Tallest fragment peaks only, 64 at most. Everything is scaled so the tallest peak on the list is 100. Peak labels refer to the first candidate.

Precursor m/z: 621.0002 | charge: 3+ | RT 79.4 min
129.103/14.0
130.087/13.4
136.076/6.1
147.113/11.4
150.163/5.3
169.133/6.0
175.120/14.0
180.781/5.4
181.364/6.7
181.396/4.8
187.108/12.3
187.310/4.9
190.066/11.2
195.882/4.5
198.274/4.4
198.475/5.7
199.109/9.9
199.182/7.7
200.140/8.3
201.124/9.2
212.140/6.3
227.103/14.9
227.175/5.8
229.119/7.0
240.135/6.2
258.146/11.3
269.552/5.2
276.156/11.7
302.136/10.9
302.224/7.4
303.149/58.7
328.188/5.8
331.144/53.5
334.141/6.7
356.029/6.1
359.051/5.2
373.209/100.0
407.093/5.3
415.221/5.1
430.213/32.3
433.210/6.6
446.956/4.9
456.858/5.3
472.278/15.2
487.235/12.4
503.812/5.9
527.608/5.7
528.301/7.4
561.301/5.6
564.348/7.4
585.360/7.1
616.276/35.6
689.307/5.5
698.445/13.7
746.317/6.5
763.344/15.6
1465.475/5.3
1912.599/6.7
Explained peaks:
147.113  y1+ +K
276.156  y2+ +E
373.209  y3+ +P
187.108  y3++
472.278  y4+ +V
585.360  y5+ +L
698.445  y6+ +L
331.144  b2+ +(+57.02)-C(+57.02)L
430.213  b3+ +V
487.235  b4+ +G
616.276  b5+ +E
763.344  b6+ +F
129.103  y1-H2O+
130.087  y1-NH3+
258.146  y2-H2O+
190.066  a1+
303.149  a2+
199.109  PE-CO internal
199.182  LL-CO internal
227.103  PE internal
227.175  LL internal
302.136  VSD internal
328.188  DVL internal
334.141  GEF internal
415.221  SDVL internal
433.210  VGEF internal
Potential peptides: {"(+57.02)-C(+57.02)LVGEFVSDVLLVPEK": 0.75, "anything else": 0.25}
Measured neutral mass: 1859.979 Da

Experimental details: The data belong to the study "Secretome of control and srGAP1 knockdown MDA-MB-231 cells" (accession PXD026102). This one is from Homo sapiens. Protease for the digest: trypsin. The instrument in this experiment was Q Exactive HF.